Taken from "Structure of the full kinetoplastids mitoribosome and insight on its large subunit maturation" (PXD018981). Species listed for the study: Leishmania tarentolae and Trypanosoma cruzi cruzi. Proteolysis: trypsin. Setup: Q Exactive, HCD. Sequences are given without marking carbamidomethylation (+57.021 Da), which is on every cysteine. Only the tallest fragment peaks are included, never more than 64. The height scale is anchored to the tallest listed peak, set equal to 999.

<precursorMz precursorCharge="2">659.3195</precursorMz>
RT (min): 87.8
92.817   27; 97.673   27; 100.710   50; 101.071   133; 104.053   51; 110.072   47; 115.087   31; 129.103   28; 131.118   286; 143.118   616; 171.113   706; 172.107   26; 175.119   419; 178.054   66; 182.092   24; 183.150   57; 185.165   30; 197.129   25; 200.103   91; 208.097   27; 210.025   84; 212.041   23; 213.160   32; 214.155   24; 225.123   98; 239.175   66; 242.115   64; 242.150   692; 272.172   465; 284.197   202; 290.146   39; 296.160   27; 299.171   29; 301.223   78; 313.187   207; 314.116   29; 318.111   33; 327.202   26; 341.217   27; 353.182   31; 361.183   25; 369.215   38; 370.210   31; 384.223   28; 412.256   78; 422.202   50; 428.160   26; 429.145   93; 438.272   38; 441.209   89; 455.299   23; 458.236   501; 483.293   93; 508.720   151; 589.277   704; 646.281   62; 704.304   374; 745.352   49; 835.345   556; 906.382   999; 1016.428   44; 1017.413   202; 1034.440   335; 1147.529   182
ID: AVLQAMDMPADR, probability 0.99
Calculated monoisotopic mass: 1316.6217 Da
Precursor mass error: +2.1 ppm
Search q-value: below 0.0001
Precursor neutral mass: 1316.624 Da
Explained peaks:
92.817   27 = n/a; 97.673   27 = n/a; 100.710   50 = n/a; 101.071   133 = Imm-Q; 104.053   51 = Imm-M; 110.072   47 = n/a; 115.087   31 = n/a; 129.103   28 = n/a; 131.118   286 = n/a; 143.118   616 = a2; 171.113   706 = b2; 172.107   26 = internal QA-CO; 175.119   419 = y1; 178.054   66 = n/a; 182.092   24 = n/a; 183.150   57 = n/a; 185.165   30 = internal VL-CO; 197.129   25 = n/a; 200.103   91 = internal QA; 208.097   27 = n/a; 210.025   84 = n/a; 212.041   23 = n/a; 213.160   32 = internal VL; 214.155   24 = internal LQ-CO; 225.123   98 = n/a; 239.175   66 = n/a; 242.115   64 = n/a; 242.150   692 = internal LQ; 272.172   465 = n/a; 284.197   202 = b3; 290.146   39 = y2; 296.160   27 = n/a; 299.171   29 = n/a; 301.223   78 = n/a; 313.187   207 = internal LQA; 314.116   29 = n/a; 318.111   33 = internal AMD; 327.202   26 = n/a; 341.217   27 = internal VLQ; 353.182   31 = n/a; 361.183   25 = y3; 369.215   38 = n/a; 370.210   31 = n/a; 384.223   28 = n/a; 412.256   78 = b4; 422.202   50 = n/a; 428.160   26 = n/a; 429.145   93 = n/a; 438.272   38 = n/a; 441.209   89 = y4-NH3; 455.299   23 = a5; 458.236   501 = y4; 483.293   93 = b5; 508.720   151 = y9-H2O²⁺; 589.277   704 = y5; 646.281   62 = n/a; 704.304   374 = y6; 745.352   49 = n/a; 835.345   556 = y7; 906.382   999 = y8; 1016.428   44 = y9-H2O; 1017.413   202 = y9-NH3; 1034.440   335 = y9; 1147.529   182 = y10